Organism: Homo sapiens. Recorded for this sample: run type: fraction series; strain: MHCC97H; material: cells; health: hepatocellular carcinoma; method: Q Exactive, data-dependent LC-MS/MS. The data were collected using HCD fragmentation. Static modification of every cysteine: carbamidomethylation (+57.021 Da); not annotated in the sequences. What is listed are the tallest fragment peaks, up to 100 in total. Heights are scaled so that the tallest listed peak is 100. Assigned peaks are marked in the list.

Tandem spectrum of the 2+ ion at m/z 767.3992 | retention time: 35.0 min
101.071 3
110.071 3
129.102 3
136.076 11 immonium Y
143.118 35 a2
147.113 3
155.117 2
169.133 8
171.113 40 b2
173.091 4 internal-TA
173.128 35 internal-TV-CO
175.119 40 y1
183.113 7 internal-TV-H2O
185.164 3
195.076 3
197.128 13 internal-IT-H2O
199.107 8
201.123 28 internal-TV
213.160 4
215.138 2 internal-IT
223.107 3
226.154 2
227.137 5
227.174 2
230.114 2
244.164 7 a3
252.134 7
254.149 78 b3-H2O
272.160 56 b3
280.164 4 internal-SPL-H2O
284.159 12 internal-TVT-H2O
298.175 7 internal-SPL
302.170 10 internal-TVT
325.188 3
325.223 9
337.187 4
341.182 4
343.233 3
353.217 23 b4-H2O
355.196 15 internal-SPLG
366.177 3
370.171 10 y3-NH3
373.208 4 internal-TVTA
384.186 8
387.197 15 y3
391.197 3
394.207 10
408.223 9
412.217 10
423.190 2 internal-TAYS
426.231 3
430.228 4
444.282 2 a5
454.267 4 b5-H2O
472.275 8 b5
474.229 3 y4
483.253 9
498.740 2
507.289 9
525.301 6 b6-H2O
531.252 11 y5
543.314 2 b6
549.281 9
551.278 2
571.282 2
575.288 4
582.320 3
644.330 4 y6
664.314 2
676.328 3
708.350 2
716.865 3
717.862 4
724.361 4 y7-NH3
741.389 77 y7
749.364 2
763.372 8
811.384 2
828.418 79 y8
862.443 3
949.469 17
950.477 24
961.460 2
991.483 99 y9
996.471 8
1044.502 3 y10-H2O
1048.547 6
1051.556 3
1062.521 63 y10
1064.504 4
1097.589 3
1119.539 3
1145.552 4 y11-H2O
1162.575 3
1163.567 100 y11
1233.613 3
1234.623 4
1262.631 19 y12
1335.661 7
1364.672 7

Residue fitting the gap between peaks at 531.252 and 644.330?
Spacing 113.078 -> leucine or isoleucine (L/I), residue mass 113.084.

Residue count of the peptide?
Residue count: 15.

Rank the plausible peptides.
GITVTAYSPLGSPDR [confident]

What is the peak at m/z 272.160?
For m/z 272.160, the assignment is b3: the first 3 residues (GIT), charge 1+.